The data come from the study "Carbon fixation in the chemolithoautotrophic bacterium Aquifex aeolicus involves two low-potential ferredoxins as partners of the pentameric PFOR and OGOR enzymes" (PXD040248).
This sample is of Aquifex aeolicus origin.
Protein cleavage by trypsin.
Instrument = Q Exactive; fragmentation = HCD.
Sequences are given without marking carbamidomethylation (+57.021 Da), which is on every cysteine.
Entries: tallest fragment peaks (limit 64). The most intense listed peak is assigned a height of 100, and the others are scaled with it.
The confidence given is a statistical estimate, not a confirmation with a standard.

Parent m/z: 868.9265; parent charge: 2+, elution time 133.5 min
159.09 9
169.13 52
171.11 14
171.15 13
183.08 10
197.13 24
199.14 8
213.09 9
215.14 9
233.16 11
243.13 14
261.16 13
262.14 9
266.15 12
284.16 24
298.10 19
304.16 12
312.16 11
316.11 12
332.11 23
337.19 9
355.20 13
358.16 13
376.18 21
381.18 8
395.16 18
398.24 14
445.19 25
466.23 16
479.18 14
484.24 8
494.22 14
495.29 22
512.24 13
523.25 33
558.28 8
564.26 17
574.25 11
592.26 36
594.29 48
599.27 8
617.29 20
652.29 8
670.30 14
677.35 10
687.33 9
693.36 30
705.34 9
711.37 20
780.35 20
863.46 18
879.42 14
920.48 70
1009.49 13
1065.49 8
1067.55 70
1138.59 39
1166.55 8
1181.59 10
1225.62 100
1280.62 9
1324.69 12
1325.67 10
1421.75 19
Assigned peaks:
262.14 → y2
376.18 → y3
523.25 → y4
594.29 → y5
693.36 → y6
863.46 → y8
920.48 → y9
1067.55 → y10
1138.59 → y11
1225.62 → y12
1324.69 → y13
1421.75 → y14
711.37 → y14^2
316.11 → b3
512.24 → b5
599.27 → b6
670.30 → b7
183.08 → b2-18
298.10 → b3-18
395.16 → b4-18
494.22 → b5-18
652.29 → b7-18
484.24 → a5
169.13 → PV-28 internal
171.11 → GI internal
197.13 → PV internal
213.09 → DP internal
266.15 → PVS-18 internal
284.16 → PVS internal
312.16 → DPV internal
355.20 → PVSA internal
Candidate: EADPVSAFGGIVAFNDK 99%
Modified residues: none; Chemical formula: C78H117N19O26; Calculated mass: 1735.8417 Da; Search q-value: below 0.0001; Protein: Bifunctional purine biosynthesis protein PurH (purH, O67775); Measured neutral mass: 1735.838 Da